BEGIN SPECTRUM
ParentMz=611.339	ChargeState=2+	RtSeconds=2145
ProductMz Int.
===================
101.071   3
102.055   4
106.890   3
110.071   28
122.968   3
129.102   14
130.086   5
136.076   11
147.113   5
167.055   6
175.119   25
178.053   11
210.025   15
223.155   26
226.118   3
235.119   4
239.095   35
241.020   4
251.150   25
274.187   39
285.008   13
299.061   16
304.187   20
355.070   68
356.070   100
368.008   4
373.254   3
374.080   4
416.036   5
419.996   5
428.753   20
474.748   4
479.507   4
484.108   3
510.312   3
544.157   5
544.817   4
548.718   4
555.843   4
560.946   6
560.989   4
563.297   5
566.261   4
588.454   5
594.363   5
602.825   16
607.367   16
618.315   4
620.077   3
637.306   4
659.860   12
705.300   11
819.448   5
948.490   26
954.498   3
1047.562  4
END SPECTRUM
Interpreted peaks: 102.055 is immonium E, 110.071 is immonium H, 175.119 is y_1, 223.155 is a_2, 251.150 is b_2, 274.187 is y_2, 428.753 is y_7^2+, 474.748 is b_8^2+, 602.825 is prec-NH3^2+, 819.448 is b_7, 948.490 is b_8, 954.498 is y_8-NH3, 1047.562 is b_9
Rank 1: HLDRPSIEVR
Confidence: 0.95
Modified residues: none; Calculated mass: 1220.6626 Da; Intensity explained: 33%; Species: Mus musculus; Order taken from the database: H1-L2, R4-I7

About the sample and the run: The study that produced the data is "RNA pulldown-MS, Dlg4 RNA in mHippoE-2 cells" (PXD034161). The sample was obtained from Mus musculus. Sample conditions: strain: mHippoE-2; material: hippocampal cell line lysate; extract: RNA pulldown, streptavidin-agarose, biotin elution. Digestion: trypsin. The instrument used was Q Exactive HF.